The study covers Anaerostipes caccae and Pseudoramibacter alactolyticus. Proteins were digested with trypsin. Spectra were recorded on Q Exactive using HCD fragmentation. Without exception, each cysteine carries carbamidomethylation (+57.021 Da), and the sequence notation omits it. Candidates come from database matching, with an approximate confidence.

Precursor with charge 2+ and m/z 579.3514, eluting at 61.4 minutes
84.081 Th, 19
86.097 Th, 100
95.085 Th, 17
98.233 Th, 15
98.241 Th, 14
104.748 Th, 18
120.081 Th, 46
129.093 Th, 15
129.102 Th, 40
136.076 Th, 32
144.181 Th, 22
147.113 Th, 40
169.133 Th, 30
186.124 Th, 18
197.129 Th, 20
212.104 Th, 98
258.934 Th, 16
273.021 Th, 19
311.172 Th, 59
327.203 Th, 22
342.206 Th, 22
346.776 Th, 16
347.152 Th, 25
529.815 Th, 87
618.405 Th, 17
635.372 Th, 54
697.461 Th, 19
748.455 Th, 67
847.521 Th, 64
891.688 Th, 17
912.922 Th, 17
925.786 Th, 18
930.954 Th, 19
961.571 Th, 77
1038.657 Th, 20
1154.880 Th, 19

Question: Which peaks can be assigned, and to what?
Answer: 147.113 -> y1+ +K | 635.372 -> y5+ | 748.455 -> y6+ +L | 847.521 -> y7+ +V | 961.571 -> y8+ +N | 529.815 -> y9++ +P | 197.129 -> b2+ +VP | 311.172 -> b3+ +N | 129.102 -> y1-H2O+ | 618.405 -> b6-H2O+ | 169.133 -> a2+ | 212.104 -> internal PN | 327.203 -> internal NVL | 84.081 -> K-NH3 immonium | 86.097 -> L/I immonium | 120.081 -> F immonium

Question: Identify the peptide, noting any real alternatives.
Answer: VPNVLLDFLK 99%

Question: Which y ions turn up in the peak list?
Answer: y1, y5, y6, y7, y8 and y9.